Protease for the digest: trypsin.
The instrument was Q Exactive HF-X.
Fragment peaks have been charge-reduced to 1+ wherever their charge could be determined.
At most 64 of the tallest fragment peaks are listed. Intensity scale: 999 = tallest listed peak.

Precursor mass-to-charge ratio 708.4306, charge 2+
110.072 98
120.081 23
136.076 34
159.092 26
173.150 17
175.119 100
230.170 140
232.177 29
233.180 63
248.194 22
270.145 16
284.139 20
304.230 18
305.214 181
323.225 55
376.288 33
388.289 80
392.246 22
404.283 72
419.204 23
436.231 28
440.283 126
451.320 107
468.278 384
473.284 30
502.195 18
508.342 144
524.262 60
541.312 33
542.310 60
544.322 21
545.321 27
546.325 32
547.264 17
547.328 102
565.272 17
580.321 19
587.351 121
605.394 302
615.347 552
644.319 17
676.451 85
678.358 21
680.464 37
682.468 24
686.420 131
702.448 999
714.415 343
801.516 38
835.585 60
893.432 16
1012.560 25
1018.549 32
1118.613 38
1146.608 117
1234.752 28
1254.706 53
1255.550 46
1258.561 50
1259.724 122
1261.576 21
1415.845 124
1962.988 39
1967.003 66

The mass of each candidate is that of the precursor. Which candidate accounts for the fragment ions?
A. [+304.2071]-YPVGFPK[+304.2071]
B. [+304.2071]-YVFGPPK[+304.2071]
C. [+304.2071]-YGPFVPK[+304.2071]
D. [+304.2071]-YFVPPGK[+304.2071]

D, sequence [+304.2071]-YFVPPGK[+304.2071].

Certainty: confident, 99%
Assignments: 702.448 -> y4+, 615.347 -> b2+, 468.278 -> b1+, 714.415 -> b3+, 605.394 -> y3+, 305.214 -> cleaved tag, 508.342 -> y2+, 686.420 -> a3+, 440.283 -> a1+, 1415.845 -> precursor+, 587.351 -> a2+, 451.320 -> y1+, 801.516 -> y5+, 136.076 -> imm Y, 120.081 -> imm F